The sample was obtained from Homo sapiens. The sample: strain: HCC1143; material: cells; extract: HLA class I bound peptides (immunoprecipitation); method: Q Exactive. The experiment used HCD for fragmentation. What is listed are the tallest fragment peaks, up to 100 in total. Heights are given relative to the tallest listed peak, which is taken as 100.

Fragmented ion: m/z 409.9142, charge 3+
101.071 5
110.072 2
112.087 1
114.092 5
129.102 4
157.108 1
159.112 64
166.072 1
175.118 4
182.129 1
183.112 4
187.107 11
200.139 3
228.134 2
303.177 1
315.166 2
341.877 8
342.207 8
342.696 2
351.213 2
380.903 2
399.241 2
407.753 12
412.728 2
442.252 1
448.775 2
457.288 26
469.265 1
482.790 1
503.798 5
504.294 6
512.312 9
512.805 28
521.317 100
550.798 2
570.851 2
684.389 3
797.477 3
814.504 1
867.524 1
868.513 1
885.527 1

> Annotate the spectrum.
101.071  immonium Q
112.087  immonium R-NH3
157.108  y1-H2O
159.112  a2
175.118  y1
187.107  b2
200.139  internal-VQ-CO
228.134  internal-VQ
303.177  y2
315.166  b3
342.696  y5-NH3(2+)
351.213  y5(2+)
380.903  y9(3+)
399.241  y6-NH3(2+)
407.753  y6(2+)
442.252  y3-NH3
448.775  y7-NH3(2+)
457.288  y7(2+)
512.805  y8-NH3(2+)
521.317  y8(2+)
570.851  y9(2+)
684.389  y5-NH3
797.477  y6-NH3
814.504  y6

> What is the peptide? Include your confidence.
SVQVLNKRQR (firm)